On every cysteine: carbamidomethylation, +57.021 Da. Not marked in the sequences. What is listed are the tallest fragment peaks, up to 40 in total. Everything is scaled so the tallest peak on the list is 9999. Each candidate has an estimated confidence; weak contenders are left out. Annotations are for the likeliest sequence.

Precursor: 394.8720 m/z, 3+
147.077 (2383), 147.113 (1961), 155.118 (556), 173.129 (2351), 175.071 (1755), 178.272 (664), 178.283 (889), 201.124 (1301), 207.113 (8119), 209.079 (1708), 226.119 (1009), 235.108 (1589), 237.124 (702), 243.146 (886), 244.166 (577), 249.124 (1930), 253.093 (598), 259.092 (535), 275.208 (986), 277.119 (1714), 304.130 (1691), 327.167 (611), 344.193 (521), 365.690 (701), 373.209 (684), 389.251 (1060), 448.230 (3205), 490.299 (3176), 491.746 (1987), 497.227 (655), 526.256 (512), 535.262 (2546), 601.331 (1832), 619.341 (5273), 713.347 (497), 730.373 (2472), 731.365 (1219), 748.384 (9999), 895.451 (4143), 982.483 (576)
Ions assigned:
mz,ion
748.38,y6
207.11,SF-CO internal
619.34,y5
895.45,y7
448.23,y7++
490.30,y4
535.26,y9++
730.37,y6-H2O
147.08,SS-CO internal
173.13,a2
491.75,y8++
147.11,y1
249.12,FE-CO internal
601.33,y5-H2O
175.07,SS internal
277.12,FE internal
235.11,SF internal
201.12,b2
731.37,y6-NH3
389.25,y3
275.21,y2
243.15,NK internal
365.69,y6-H2O++
982.48,y8
259.09,EE internal
344.19,TNK internal
526.26,y9-H2O++
Peptide candidates:
* LSSFEETNKK: 0.99
PTMs: none | Calculated monoisotopic mass: 1181.5928 Da | Precursor mass error: +1.1 ppm | Explained intensity: 86% | Backbone bonds with an ion: 9 of 9 | Species: Homo sapiens | Neutral mass: 1181.594 Da | Order taken from the database: none

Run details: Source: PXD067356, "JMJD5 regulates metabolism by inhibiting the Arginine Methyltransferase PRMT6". Species in the dataset: Homo sapiens and Mus musculus. The study asks how the dioxygenase JMJD5 acts on its targets and identifies arginine hydroxylation of ISY1, which then inhibits PRMT6. These runs analyse ISY1 in the presence of wild-type or catalytically dead JMJD5, in triplicate, presumably to detect the JMJD5-dependent hydroxylation. Sample details: genotype: JMJD5 wild type. The enzyme used for digestion was trypsin. The instrument in this experiment was Orbitrap Fusion Lumos; ions were fragmented by HCD.